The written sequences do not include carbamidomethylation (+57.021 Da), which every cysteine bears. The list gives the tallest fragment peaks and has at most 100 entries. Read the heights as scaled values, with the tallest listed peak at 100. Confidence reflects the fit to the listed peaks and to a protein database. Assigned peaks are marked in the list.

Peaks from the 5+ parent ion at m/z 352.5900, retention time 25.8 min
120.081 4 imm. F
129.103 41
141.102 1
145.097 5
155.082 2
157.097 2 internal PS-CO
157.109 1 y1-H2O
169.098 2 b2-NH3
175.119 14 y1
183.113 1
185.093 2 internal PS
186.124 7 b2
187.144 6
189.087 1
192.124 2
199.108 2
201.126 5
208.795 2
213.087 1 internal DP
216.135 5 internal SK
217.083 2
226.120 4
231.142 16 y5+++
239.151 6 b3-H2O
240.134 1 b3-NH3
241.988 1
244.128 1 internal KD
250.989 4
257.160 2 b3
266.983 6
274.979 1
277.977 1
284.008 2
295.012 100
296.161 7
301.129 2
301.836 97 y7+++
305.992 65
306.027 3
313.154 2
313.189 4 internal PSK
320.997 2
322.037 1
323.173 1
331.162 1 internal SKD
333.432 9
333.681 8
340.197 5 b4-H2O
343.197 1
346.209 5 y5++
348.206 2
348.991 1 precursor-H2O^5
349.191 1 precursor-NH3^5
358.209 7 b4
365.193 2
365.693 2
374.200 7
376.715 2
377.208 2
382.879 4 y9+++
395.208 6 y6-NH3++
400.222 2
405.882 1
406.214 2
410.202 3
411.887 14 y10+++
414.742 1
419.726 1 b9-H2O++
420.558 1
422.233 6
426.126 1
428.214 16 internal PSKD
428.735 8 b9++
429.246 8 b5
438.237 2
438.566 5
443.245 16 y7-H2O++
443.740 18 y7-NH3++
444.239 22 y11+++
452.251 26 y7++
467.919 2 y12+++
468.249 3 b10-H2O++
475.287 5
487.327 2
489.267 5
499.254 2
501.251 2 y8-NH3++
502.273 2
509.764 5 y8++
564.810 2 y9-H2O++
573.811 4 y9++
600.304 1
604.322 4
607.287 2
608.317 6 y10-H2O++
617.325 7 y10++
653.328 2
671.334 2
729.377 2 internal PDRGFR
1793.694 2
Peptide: GKATAPSKDPDRGFRR (confidence 90%)
Modifications: none | Calculated monoisotopic mass: 1757.9285 Da | Explained intensity: 50% | Backbone bonds with an ion: 10 of 15

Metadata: In terms of species, the sample is from Homo sapiens. Proteins were proteolysed with trypsin. Which fragmentation method? HCD.